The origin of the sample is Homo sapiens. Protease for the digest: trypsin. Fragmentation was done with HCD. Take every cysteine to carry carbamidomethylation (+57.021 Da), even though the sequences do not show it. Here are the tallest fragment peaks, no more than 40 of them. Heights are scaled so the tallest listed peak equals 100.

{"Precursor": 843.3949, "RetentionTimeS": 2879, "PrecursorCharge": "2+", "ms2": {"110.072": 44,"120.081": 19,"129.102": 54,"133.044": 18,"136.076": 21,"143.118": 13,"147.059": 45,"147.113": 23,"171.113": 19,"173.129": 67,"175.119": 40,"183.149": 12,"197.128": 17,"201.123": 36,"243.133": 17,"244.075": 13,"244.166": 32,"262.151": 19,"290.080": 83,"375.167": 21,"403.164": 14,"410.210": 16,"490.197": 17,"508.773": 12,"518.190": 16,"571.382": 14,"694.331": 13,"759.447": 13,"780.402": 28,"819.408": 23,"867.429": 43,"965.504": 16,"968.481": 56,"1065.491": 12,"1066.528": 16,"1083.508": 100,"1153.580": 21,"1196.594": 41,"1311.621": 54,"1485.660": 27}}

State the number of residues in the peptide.
15 residues in total.

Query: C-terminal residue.
Arginine, symbol R.

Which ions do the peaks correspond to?
y1+ at 175.119, y2+ at 262.151, y7+ at 780.402, y8+ at 867.429, y9+ at 968.481, y10+ at 1083.508, y11+ at 1196.594, y12+ at 1311.621, b3+ at 375.167, b4+ at 490.197, y10-H2O+ at 1065.491, F immonium at 120.081

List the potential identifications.
(+43.01)-TVMDIDTSGTFNVSR, confident

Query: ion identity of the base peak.
m/z: 1083.508 | Ion: y10+ | Description: the last 10 residues (DTSGTFNVSR), charge 1+

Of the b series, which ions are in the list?
b3 and b4.

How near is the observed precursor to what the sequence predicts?
Taking 843.3936 as the calculated m/z, the error equals +1.5 ppm.